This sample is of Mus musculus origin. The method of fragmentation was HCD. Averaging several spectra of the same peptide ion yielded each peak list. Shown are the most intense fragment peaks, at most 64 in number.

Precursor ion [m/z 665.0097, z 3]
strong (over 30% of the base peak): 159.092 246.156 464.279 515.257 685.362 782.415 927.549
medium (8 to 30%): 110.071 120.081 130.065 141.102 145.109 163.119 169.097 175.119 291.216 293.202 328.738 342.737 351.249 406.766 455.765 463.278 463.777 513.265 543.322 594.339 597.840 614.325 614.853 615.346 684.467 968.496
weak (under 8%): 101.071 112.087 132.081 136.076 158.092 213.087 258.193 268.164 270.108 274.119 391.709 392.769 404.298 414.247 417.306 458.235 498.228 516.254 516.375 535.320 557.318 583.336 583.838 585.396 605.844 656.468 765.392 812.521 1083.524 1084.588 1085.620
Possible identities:
1. [+144.1021]-K[+144.1021]VS[+79.9663]VQDWPAVGPDAR, 0.99
Mods: an iTRAQ 4-plex tag on the N-terminus, an iTRAQ 4-plex tag on K1 and phosphorylation on S3 | Formula: C80[13C]6H138N23[15N]2O27P | Calculated monoisotopic mass: 1992.0074 Da | Matched intensity: 61% | Organism: Mus musculus | Residues the ladder does not order: S3-Q5, W7-P8, P12-D13
Fragment assignments:
* 175.119 = y1
* 246.156 = y2
* 458.235 = y4
* 515.257 = y5
* 614.325 = y6
* 685.362 = y7
* 968.496 = y9
* 1083.524 = y10
* 417.306 = b1
* 516.375 = b2
* 513.265 = b6++
* 158.092 = y1-NH3
* 498.228 = y5-NH3
* 585.396 = b3-H3PO4
* 293.202 = b3-H3PO4++
* 684.467 = b4-H3PO4
* 342.737 = b4-H3PO4++
* 812.521 = b5-H3PO4
* 406.766 = b5-H3PO4++
* 927.549 = b6-H3PO4
* 464.279 = b6-H3PO4++
* 557.318 = b7-H3PO4++
* 605.844 = b8-H3PO4++
* 141.102 = int PA-CO
* 169.097 = int PA
* 213.087 = int PD
* 268.164 = int PAV
* 270.108 = int GPD
* 101.071 = Imm-Q
* 112.087 = Imm-R-NH3
* 159.092 = Imm-W
* 145.109 = intact tag
* 516.254 = y5 isotope